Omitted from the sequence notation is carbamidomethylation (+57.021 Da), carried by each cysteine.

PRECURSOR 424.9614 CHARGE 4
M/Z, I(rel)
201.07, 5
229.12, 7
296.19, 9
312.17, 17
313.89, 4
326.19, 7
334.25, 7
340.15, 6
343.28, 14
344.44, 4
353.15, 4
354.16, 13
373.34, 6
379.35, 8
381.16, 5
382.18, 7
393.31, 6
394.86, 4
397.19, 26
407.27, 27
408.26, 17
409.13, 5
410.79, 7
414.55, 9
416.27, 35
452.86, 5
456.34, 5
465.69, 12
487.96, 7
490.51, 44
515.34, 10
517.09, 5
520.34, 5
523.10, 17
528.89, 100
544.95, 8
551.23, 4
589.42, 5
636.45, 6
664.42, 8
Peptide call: LDNHENFGLHFTPR - 98%
PTMs: none | Chemical formula: C76H109N23O22 | Error: +2.8 ppm | Backbone bonds with an ion: 8 of 13 | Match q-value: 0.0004 | Source protein: TonB-dependent receptor (MXAN_6911, Q1CX48) | Residues whose order the peaks leave open: H4-E5, G8-H10, T12-R14
Ion assignments: b2 (229.12); b3 (343.28); y3 (373.34); y7++ (414.55); y8++ (487.96); y12+++ (490.51); y4 (520.34); y13+++ (528.89); y9++ (544.95); b10++ (589.42)

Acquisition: In terms of species, the sample is from Myxococcus xanthus DK 1622. Sample conditions: strain: DK1622; material: colony cells from interaction zone; medium: CTT agar (1.5%); pairing: wild type with wild type (non-boundary); genotype: wild type. Cleavage enzyme: trypsin. Instrument and fragmentation method: LTQ Orbitrap Velos, CID. Low-resolution MS/MS; allow 0.5 m/z on fragment masses.